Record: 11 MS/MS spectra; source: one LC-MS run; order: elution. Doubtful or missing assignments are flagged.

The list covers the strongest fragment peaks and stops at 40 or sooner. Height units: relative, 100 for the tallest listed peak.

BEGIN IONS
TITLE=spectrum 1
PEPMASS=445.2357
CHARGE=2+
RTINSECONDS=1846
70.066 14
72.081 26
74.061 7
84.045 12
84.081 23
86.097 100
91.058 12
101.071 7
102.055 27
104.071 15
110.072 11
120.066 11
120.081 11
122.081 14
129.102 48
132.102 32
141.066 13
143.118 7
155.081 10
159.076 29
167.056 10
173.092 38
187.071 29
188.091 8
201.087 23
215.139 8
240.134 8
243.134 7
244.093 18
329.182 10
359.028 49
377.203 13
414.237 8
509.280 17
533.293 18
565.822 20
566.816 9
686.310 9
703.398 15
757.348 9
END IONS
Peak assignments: 72.081 = imm(V) | 74.061 = imm(T) | 84.045 = imm(E-H2O) | 84.081 = imm(K-NH3) | 86.097 = imm(L/I) | 102.055 = y1-H2O | 120.066 = y1 | 159.076 = a2 | 187.071 = b2 | 244.093 = b3 | 377.203 = y3 | 414.237 = internal GVKE | 533.293 = y5 | 703.398 = y7
Match: GEGLGVKET (very likely)
Intensity explained: 44% | Bond coverage: 5 of 8

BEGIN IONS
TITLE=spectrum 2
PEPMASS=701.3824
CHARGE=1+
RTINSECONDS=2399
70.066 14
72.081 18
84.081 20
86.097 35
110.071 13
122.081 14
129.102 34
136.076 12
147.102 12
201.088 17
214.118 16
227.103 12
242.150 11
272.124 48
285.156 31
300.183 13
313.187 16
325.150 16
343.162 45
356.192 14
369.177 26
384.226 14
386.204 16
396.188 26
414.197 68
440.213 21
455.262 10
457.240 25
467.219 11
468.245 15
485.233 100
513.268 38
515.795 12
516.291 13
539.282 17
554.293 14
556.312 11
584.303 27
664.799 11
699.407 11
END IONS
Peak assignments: 72.081 = imm(V) | 201.088 = b2 | 214.118 = internal AAA | 242.150 = internal AAV | 272.124 = b3 | 285.156 = internal AAAA | 313.187 = internal AAAV | 325.150 = b4-H2O | 343.162 = b4 | 386.204 = a5 | 396.188 = b5-H2O | 414.197 = b5 | 457.240 = a6 | 467.219 = b6-H2O | 485.233 = b6 | 556.312 = a7 | 584.303 = b7
Match: AEAAAAVV (very likely)
Intensity explained: 56% | Bond coverage: 6 of 7

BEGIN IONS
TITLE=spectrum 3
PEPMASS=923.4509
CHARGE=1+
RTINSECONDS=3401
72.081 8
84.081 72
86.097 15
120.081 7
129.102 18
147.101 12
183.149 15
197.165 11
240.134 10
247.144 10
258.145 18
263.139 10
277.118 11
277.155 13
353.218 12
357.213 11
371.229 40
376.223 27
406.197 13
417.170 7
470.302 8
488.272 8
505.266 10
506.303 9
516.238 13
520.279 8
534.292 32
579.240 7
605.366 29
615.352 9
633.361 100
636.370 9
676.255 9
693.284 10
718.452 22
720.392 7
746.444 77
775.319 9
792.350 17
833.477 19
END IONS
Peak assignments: 72.081 = imm(V) | 86.097 = imm(L/I) | 120.081 = imm(F) | 277.118 = b2 | 579.240 = b5 | 676.255 = b6-NH3 | 693.284 = b6 | 775.319 = b7-NH3 | 792.350 = b7
Match: FESSQNVL (very likely)
Intensity explained: 12% | Bond coverage: 4 of 7
Further peaks fit a co-eluting peptide: KEIYVISA, 1+, precursor 922.53. Ions: 258.145 = b2 | 371.229 = b3 | 534.292 = b4 | 633.361 = b5 | 746.444 = b6 | 833.477 = b7

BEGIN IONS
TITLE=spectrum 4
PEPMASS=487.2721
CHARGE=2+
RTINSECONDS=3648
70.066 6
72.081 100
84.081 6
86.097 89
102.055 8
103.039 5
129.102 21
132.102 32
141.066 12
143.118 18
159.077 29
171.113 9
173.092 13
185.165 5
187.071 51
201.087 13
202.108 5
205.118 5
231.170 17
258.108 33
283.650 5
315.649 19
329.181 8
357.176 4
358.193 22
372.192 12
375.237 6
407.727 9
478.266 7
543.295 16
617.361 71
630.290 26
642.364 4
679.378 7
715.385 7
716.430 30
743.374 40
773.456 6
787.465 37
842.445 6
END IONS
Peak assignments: 72.081 = imm(V) | 86.097 = imm(L/I) | 102.055 = imm(E) | 132.102 = y1 | 143.118 = internal AV-CO | 159.077 = a2 | 171.113 = internal AV | 187.071 = b2 | 258.108 = b3 | 357.176 = b4 | 375.237 = y3 | 478.266 = p-H2O²⁺ | 617.361 = y5 | 716.430 = y6 | 787.465 = y7
Match: GEAVELRSL (very likely)
Intensity explained: 64% | Bond coverage: 5 of 8
Further peaks fit a co-eluting peptide: AEKGPM[Oxidation]IVL, 2+, precursor 487.27. Ions: 201.087 = b2 | 231.170 = y2 | 329.181 = b3 | 630.290 = b6 | 743.374 = b7 | 773.456 = y7 | 842.445 = b8

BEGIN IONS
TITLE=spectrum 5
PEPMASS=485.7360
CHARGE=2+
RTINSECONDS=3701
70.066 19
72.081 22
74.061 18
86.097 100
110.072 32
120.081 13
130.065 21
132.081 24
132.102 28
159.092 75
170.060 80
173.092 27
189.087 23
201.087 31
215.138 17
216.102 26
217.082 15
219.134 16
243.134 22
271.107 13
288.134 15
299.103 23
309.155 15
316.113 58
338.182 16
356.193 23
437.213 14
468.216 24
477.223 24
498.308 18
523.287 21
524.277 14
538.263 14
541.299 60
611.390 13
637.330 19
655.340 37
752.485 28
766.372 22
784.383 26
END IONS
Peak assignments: 72.081 = imm(V) | 74.061 = imm(T) | 86.097 = imm(L/I) | 110.072 = imm(H) | 159.092 = imm(W) | 219.134 = y2 | 288.134 = a2 | 316.113 = internal EDA | 338.182 = y3-H2O | 356.193 = y3 | 437.213 = internal DALH | 477.223 = p-NH3²⁺ | 637.330 = y6-H2O | 655.340 = y6 | 766.372 = y7-H2O | 784.383 = y7
Match: WEDALHTV (very likely)
Intensity explained: 47% | Bond coverage: 4 of 7

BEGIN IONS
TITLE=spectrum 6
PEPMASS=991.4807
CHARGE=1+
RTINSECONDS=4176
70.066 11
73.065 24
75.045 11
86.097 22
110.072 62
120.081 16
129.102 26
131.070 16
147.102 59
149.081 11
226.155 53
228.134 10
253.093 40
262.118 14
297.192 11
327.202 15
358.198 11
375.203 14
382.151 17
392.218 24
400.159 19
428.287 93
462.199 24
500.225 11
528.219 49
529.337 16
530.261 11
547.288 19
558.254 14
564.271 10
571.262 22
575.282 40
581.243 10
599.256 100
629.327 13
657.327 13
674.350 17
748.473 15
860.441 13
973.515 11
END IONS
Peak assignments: 86.097 = imm(L/I) | 120.081 = imm(F) | 462.199 = b4 | 547.288 = a5 | 558.254 = b5-NH3 | 575.282 = b5 | 657.327 = b6-NH3 | 674.350 = b6
Match: AEFNLVNNA (very likely)
Intensity explained: 17% | Bond coverage: 3 of 8

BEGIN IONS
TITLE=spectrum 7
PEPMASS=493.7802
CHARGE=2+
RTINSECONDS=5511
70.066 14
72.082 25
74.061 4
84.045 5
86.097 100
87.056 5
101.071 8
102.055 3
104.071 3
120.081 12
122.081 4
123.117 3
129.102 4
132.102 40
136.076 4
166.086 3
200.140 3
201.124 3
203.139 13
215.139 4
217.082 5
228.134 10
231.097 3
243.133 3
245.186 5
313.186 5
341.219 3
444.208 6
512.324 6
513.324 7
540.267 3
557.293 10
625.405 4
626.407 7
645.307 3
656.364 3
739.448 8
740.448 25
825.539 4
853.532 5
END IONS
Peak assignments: 72.082 = imm(V) | 74.061 = a1 | 84.045 = imm(Q-NH3) | 86.097 = imm(L/I) | 87.056 = imm(N) | 101.071 = imm(Q) | 132.102 = y1 | 200.140 = internal LN-CO | 203.139 = y2 | 217.082 = b2 | 228.134 = internal LN | 313.186 = y3-H2O | 341.219 = internal LNL | 444.208 = b4 | 540.267 = b5-NH3 | 557.293 = b5 | 656.364 = b6
Match: TDLNLVQAL (very likely)
Intensity explained: 64% | Bond coverage: 6 of 8

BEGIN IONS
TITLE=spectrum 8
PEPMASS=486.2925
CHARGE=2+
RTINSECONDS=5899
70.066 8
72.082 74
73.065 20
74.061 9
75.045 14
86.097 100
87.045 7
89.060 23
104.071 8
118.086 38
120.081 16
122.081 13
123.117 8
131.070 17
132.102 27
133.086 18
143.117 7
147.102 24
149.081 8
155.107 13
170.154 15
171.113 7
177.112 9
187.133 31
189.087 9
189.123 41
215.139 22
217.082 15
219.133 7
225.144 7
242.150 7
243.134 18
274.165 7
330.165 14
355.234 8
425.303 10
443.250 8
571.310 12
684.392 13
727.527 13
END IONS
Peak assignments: 72.082 = imm(V) | 86.097 = imm(L/I) | 118.086 = y1 | 171.113 = y2-H2O | 189.087 = a2 | 189.123 = y2 | 215.139 = internal EL-CO | 217.082 = b2 | 242.150 = internal IQ | 243.134 = internal EL | 330.165 = b3 | 355.234 = internal LIQ | 443.250 = b4 | 571.310 = b5 | 684.392 = b6
Match: SELIQLVAV (near certain)
Intensity explained: 53% | Bond coverage: 7 of 8

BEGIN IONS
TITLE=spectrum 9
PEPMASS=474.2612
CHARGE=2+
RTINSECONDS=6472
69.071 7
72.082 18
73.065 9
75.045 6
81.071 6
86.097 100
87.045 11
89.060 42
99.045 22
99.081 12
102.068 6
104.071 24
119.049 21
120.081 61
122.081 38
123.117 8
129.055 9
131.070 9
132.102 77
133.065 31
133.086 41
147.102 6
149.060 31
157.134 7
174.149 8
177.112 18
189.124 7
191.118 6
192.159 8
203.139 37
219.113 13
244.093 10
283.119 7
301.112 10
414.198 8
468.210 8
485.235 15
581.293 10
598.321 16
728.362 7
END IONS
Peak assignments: 86.097 = imm(L/I) | 120.081 = imm(F) | 132.102 = y1 | 191.118 = internal FA-CO | 203.139 = y2 | 219.113 = internal FA | 244.093 = b2 | 301.112 = b3 | 414.198 = b4 | 468.210 = b5-NH3 | 485.235 = b5 | 581.293 = b6-NH3 | 598.321 = b6 | 728.362 = b7-NH3
Match: NEGIAIFAL (very likely)
Intensity explained: 48% | Bond coverage: 7 of 8

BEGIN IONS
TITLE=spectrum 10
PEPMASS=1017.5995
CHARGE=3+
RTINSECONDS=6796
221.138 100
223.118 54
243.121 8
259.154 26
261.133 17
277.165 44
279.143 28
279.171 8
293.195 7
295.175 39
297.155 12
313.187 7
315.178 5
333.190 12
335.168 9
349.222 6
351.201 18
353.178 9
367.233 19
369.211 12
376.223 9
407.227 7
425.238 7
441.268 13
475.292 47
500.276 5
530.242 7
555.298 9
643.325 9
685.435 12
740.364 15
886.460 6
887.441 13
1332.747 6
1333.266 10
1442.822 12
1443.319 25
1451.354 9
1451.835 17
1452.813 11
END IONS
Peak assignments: no ion series assigned
Match: no peptide assigned

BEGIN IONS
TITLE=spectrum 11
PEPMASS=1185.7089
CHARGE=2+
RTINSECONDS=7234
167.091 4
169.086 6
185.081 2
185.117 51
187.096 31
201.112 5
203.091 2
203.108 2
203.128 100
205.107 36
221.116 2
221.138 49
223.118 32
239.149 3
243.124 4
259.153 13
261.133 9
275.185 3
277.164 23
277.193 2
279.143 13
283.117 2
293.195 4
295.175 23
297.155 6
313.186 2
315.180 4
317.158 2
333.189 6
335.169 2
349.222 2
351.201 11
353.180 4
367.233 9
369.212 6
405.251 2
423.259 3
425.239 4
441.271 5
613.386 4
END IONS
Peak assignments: no ion series assigned
Match: none found

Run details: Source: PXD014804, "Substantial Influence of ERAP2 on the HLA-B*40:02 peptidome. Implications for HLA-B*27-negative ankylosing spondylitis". Species of origin: Homo sapiens. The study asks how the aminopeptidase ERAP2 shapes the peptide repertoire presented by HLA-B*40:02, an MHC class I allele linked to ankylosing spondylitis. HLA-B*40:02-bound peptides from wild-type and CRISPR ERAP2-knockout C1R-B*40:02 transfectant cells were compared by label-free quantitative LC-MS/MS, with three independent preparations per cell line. Experimental condition: strain: HMy2.C1R transfected with HLA-B*40:02; material: B lymphoblastoid cells; extract: HLA class I-bound peptides (W6/32 immunoaffinity, acid elution). Data were acquired on peptides that had not been treated with a protease. Instrument: Q Exactive; fragmentation: HCD.